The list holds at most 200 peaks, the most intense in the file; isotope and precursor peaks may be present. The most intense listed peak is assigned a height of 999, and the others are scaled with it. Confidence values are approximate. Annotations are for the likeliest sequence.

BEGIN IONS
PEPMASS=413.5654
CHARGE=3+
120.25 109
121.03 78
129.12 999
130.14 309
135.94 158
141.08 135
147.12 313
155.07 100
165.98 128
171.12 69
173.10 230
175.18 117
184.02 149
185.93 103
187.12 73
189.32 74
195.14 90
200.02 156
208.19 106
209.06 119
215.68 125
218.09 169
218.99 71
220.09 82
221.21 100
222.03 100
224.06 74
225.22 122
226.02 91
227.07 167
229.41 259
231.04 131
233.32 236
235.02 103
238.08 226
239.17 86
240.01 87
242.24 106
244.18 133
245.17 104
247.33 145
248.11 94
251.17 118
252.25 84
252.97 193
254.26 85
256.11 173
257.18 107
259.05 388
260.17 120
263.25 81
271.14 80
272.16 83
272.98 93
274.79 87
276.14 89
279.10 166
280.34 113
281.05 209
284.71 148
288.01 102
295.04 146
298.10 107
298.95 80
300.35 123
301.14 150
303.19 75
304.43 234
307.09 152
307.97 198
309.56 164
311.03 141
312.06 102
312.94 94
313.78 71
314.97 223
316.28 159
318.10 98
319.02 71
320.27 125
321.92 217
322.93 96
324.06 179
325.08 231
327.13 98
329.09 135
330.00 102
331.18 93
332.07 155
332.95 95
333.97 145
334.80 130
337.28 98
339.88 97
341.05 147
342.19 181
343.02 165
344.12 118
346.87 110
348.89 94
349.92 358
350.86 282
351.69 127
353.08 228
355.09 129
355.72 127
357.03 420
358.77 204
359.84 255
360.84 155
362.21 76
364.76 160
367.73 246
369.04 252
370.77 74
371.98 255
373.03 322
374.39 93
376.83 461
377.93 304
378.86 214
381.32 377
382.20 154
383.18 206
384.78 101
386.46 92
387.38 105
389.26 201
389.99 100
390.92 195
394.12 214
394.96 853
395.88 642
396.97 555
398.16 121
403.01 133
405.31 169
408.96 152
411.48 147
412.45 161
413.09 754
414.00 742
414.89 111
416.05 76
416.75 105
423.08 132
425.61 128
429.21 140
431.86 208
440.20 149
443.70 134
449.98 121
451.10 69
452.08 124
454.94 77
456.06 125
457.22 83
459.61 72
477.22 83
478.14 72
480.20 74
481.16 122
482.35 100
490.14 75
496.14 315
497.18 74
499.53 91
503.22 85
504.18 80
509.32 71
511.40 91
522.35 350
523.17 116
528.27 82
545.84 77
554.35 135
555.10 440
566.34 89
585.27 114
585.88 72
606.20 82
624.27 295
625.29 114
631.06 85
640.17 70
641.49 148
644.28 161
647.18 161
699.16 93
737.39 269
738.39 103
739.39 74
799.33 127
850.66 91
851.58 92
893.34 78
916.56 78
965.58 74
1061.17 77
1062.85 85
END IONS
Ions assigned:
mz,ion
147.12,y(1) +K
218.09,y(2) +A
381.32,y(3) +Y
496.14,y(4) +D
624.27,y(5) +K
737.39,y(6) +L
389.26,b(3) +LQM[Oxidation]
511.40,b(8)^2+
129.12,y(1)-18
224.06,b(2)-18
497.18,y(4) M+1
625.29,y(5) M+1
738.39,y(6) M+1
Interpretation: LQM[Oxidation]ILKDYAK
Certainty: almost certain, 99%
Modifications: oxidation on M3
Molecular formula: C56H95N13O16S
Precursor mass error: +0.3 ppm
Precursor neutral mass: 1237.674 Da

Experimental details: Species in the dataset: Rattus norvegicus and Mus musculus. MS2 resolution: low (0.5 m/z tolerance).